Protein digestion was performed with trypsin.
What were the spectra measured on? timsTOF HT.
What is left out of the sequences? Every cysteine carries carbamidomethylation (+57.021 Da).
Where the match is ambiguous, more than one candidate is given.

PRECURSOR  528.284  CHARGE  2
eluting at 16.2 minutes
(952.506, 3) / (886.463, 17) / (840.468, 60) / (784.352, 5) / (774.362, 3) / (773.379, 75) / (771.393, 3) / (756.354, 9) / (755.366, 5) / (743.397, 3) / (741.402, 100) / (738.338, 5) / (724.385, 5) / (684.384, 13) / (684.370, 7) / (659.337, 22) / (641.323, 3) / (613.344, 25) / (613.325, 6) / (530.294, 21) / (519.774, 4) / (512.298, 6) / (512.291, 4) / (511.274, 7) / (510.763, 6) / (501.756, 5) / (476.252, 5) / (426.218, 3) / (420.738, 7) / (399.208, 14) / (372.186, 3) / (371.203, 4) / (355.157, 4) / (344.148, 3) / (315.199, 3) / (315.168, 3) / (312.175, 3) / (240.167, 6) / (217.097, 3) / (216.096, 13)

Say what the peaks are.
b2 = 216.10; y2 = 312.18; b3 = 315.17; b4-17 = 355.16; y7^2 = 371.20; b4 = 372.19; y3 = 399.21; y8^2 = 420.74; y9-17^2 = 476.25; y4 = 512.29; prec-17^2 = 519.77; y5 = 613.34; y6 = 684.38; y7-17 = 724.39; y7 = 741.40; y8 = 840.47

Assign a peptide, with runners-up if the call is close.
SQVGATISHR
P(correct): 0.99
Also possible: n/a

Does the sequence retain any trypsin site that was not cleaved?
Count: 0.

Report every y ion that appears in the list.
y2, y3, y4, y5, y6, y7 and y8.

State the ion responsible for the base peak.
You are looking at y7 at m/z 741.402, which corresponds to the last 7 residues (GATISHR), charge 1+.